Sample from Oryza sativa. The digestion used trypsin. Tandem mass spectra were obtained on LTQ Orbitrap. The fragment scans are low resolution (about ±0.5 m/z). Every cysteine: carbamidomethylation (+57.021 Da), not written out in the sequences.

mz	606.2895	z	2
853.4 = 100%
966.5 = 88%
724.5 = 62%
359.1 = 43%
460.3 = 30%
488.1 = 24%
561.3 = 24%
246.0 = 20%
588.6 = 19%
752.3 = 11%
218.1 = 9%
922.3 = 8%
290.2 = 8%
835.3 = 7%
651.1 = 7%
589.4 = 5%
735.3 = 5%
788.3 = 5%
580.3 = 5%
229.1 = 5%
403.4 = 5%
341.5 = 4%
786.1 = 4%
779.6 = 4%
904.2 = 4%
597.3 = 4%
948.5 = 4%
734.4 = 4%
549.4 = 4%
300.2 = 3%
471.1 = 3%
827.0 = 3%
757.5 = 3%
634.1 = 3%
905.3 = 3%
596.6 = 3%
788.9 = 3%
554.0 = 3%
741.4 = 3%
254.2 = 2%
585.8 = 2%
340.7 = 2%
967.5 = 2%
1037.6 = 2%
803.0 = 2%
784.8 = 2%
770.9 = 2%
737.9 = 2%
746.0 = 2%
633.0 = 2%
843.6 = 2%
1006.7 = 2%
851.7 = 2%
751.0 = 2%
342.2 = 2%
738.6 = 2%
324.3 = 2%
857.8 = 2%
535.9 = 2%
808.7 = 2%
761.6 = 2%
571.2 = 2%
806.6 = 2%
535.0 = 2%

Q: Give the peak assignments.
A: 218.1 a2; 229.1 b2-NH3; 246.0 b2; 290.2 y2; 359.1 b3; 403.4 y3; 460.3 y4; 471.1 b4-NH3; 488.1 b4; 549.4 y9++; 561.3 y5; 597.3 parent-H2O++; 724.5 y6; 734.4 b6-H2O; 735.3 b6-NH3; 752.3 b6; 835.3 y7-H2O; 853.4 y7; 922.3 b8; 948.5 y8-H2O; 966.5 y8; 967.5 y8 isotope; 1037.6 b9

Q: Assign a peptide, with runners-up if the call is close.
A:
* NMLEYTGIDR, probability 99%

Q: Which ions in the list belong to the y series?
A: y2, y3, y4, y5, y6, y7, y8 and y9.

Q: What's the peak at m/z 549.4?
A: It is y9++ at m/z 549.4: the last 9 residues (MLEYTGIDR), charge 2+.

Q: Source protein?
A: Expressed protein (LOC_Os03g38970, Q6F2V0), residues 535 to 544; number of other genes with the same peptide: 1.

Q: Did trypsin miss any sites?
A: No.